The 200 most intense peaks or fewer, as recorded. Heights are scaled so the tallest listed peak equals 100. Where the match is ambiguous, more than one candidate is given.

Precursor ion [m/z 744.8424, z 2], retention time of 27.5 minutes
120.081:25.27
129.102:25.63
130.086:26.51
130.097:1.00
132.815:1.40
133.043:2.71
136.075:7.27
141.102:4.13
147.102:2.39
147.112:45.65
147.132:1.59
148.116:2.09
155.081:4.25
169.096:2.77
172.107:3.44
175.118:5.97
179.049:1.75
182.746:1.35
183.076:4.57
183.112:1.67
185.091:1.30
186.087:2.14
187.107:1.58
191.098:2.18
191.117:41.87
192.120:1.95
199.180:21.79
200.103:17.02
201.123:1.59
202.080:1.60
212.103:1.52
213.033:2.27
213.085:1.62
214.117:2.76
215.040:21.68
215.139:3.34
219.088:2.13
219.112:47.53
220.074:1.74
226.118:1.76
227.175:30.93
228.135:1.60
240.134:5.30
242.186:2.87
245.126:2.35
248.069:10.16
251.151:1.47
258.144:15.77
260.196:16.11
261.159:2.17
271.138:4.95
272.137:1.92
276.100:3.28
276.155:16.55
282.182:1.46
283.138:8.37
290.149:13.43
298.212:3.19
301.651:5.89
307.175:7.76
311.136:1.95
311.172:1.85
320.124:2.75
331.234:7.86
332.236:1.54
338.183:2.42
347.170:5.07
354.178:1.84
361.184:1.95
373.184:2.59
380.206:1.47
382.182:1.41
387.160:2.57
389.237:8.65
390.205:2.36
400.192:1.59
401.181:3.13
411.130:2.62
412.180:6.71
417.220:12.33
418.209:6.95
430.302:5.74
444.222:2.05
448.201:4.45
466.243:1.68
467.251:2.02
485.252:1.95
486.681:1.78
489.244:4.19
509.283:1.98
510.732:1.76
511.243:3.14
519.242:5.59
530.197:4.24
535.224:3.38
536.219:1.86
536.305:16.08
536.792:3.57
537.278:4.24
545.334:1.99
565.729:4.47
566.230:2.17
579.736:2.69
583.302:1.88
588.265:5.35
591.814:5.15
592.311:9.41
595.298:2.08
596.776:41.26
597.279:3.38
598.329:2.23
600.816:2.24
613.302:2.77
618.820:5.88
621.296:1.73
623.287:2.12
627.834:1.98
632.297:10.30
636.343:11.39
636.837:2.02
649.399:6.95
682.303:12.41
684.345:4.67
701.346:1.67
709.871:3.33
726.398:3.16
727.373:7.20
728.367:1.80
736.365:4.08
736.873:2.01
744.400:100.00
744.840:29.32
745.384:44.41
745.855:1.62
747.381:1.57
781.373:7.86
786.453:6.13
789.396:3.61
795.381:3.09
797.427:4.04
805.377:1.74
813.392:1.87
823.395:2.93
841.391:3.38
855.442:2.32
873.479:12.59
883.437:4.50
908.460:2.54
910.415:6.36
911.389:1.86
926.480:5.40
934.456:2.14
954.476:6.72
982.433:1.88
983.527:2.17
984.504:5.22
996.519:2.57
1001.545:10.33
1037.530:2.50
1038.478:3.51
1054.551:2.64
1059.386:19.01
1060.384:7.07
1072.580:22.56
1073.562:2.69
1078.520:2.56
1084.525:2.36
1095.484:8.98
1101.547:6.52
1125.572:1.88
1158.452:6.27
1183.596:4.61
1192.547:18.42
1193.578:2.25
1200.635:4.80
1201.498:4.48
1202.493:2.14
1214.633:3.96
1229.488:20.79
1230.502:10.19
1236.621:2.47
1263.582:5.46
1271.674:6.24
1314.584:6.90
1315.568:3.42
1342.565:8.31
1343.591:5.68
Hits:
  SC[+57.0215]YFDRDDVALK, probability 65%
  other, probability 35%
Neutral mass: 1487.670 Da
Interpreted peaks:
m/z 147.11: y1+ +K
m/z 260.20: y2+ +L
m/z 331.23: y3+ +A
m/z 430.30: y4+ +V
m/z 545.33: y5+ +D
m/z 466.24: y8++ +DRD
m/z 248.07: b2+ +SC[+57.0215]
m/z 411.13: b3+ +Y
m/z 1059.39: b8+
m/z 530.20: b8++
m/z 1158.45: b9+ +V
m/z 579.74: b9++
m/z 1229.49: b10+ +A
m/z 1342.57: b11+ +L
m/z 129.10: y1-H2O+
m/z 130.09: y1-NH3+
m/z 242.19: y2-H2O+
m/z 220.07: a2+
m/z 1201.50: a10+
m/z 1314.58: a11+
m/z 744.84: prec++
m/z 387.16: internal DRD
m/z 120.08: Imm-F
m/z 133.04: Imm-C(cam)
m/z 136.08: Imm-Y
m/z 148.12: y1+ iso1
m/z 332.24: y3+ iso1
m/z 1060.38: b8+ iso1
m/z 1202.49: a10+ iso1

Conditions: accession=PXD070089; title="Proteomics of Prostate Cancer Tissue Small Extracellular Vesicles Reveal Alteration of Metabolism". The analysed material came from Mus musculus. Experimental condition: material: prostate tissue small extracellular vesicles; extract: ultracentrifugation with iodixanol density cushion. The sample was digested using trypsin. Fragment spectra were generated by HCD and measured on Q Exactive HF.